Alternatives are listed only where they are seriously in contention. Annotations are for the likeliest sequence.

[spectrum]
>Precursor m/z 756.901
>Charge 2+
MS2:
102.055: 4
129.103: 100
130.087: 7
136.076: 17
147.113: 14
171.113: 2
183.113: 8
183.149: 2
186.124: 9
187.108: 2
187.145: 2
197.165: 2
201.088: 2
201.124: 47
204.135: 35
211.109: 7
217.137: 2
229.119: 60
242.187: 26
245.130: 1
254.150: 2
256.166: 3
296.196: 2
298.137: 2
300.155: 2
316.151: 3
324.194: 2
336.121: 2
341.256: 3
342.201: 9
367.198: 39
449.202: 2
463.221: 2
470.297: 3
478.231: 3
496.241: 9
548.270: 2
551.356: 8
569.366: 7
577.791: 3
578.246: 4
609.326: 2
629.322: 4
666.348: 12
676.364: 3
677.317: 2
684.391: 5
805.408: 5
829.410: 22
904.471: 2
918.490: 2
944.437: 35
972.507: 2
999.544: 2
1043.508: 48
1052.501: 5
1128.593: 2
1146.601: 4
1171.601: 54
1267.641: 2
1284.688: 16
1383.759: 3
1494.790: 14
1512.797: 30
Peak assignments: 102.055 a1 | 129.103 y1-H2O | 130.087 y1-NH3 | 136.076 imm(Y) | 147.113 y1 | 171.113 internal GL | 186.124 y2-H2O | 187.108 y2-NH3 | 201.124 a2 | 204.135 y2 | 211.109 b2-H2O | 229.119 b2 | 242.187 internal IK | 300.155 internal GLE | 324.194 b3-H2O | 336.121 internal DYG | 341.256 internal VIK | 342.201 b3 | 367.198 y3 | 449.202 internal DYGL | 463.221 internal YGLE | 470.297 b4 | 478.231 y4-H2O | 496.241 y4 | 551.356 b5-H2O | 569.366 b5 | 577.791 y10-NH3^2+ | 609.326 y5 | 666.348 y6 | 684.391 b6 | 829.410 y7 | 904.471 b8 | 944.437 y8 | 999.544 b9-H2O | 1043.508 y9 | 1128.593 b10-H2O | 1146.601 b10 | 1171.601 y10 | 1284.688 y11 | 1383.759 y12 | 1512.797 parent
Candidate peptides: {"EVIKVDYGLEYGK": "confident"}
Intensity explained: 90%
Cleavages seen: 12 of 12
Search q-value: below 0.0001
Source protein: Adenine phosphoribosyltransferase (apt, O34443)
Residues: 86-98
Organism: Bacillus subtilis

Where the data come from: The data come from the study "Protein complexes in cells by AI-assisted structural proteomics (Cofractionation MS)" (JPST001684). Taxon: Bacillus subtilis subsp. subtilis str. 168. The sample: strain: 168. Proteolytic enzyme: trypsin. Mass spectrometer: Q Exactive.